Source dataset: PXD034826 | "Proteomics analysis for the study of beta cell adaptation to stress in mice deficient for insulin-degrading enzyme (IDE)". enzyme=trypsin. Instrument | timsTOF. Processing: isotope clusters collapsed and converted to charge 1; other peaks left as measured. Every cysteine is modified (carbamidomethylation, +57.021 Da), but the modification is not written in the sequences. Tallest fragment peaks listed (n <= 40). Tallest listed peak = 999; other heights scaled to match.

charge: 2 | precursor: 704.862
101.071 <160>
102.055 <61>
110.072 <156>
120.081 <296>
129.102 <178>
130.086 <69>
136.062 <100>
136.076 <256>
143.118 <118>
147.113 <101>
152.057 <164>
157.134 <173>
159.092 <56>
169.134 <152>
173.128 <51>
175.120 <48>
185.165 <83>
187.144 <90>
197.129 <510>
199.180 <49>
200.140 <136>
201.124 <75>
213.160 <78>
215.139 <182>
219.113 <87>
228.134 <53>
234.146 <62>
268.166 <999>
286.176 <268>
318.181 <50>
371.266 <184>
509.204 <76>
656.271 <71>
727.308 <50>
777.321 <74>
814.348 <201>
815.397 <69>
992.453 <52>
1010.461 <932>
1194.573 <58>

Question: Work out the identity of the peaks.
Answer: {"y1 +K": 147.113, "y2 +S": 234.146, "y4 +CD": 509.204, "y5 +F": 656.271, "y6 +A": 727.308, "y7 +S": 814.348, "y9 +PV": 1010.461, "y11 +AI": 1194.573, "b2 +LT": 215.139, "b3 +A": 286.176, "y1-H2O": 129.102, "y1-NH3": 130.086, "y9-H2O": 992.453, "b2-H2O": 197.129, "b3-H2O": 268.166, "a2": 187.144, "AF internal": 219.113, "imm(F)": 120.081}

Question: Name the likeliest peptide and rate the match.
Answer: LTAIPVSAFCDSK
Posterior probability: 0.99

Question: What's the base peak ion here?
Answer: m/z 268.166 is due to b3-H2O, that is, the first 3 residues (LTA), charge 1+ after loss of water.